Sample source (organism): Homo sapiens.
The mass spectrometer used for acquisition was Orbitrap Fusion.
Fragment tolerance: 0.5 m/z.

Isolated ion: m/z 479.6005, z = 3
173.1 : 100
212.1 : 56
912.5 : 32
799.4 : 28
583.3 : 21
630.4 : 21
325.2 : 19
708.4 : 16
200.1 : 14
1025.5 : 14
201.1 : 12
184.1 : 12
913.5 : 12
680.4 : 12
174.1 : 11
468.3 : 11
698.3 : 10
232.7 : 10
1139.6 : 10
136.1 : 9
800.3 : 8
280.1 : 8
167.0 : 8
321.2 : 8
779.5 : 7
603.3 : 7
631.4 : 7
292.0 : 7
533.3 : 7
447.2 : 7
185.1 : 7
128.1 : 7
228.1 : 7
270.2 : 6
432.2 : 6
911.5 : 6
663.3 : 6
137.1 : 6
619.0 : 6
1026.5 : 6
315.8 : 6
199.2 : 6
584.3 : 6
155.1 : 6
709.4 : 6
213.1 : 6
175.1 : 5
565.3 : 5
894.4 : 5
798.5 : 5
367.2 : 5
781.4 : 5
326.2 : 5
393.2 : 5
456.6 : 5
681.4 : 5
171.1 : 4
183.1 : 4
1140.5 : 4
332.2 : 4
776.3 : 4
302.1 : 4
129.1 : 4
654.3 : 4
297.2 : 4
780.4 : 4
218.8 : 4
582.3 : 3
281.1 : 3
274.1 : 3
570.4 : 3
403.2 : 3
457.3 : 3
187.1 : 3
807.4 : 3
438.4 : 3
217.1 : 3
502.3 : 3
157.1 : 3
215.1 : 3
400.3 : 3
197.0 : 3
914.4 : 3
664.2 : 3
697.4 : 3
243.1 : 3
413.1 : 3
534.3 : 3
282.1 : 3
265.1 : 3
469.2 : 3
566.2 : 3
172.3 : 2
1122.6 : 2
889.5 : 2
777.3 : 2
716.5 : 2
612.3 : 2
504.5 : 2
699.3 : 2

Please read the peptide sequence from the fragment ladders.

Since the precursor at m/z 479.6005 has charge 3+, its neutral mass is 1435.780 Da.

We read the y series from the C-terminus, starting from water plus a proton (19.018):
y? 155.1: +136.1 = a gap (residues unknown)
y? 302.1: +147.0 = F
y? 468.3: +166.2 = a gap (residues unknown)
y? 583.3: +115.0 = D
y? 698.3: +115.0 = D
y? 799.4: +101.1 = T
y? 912.5: +113.1 = L/I
y? 1025.5: +113.0 = L/I
y? 1139.6: +114.1 = N
The whole peptide (MH+) lies 297.2 above the last y ion, matching maybe C(+57.02) + H; order not shown

Result: {297.2}NLLTDD{166.2}F{136.1}, incomplete where a mass is shown. Leu and Ile weigh the same, so both are written L.

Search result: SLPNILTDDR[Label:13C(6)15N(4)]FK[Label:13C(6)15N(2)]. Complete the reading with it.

Gap 297.2 -> SLP (297.169)
Gap 166.2 -> R[Label:13C(6)15N(4)] (166.109)
Gap 136.1 -> K[Label:13C(6)15N(2)] (136.109)
The peptide's calculated mass is 1435.779 Da.

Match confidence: 0.99
Ion assignments: {"y1": 155.1, "a2": 173.1, "b2-H2O": 183.1, "b2-NH3": 184.1, "a3": 270.2, "b3-H2O": 280.1, "y2": 302.1, "y6++": 400.3, "y3": 468.3, "y3 13C": 469.2, "y4-H2O": 565.3, "y4-H2O 13C": 566.2, "y9++": 570.4, "y4": 583.3, "y4 13C": 584.3, "y10++": 619.0, "y5-H2O": 680.4, "y5": 698.3, "y5 13C": 699.3, "y6": 799.4, "y6 13C": 800.3, "y7": 912.5, "y7 13C": 913.5, "y8": 1025.5, "y8 13C": 1026.5, "y9": 1139.6, "y9 13C": 1140.5}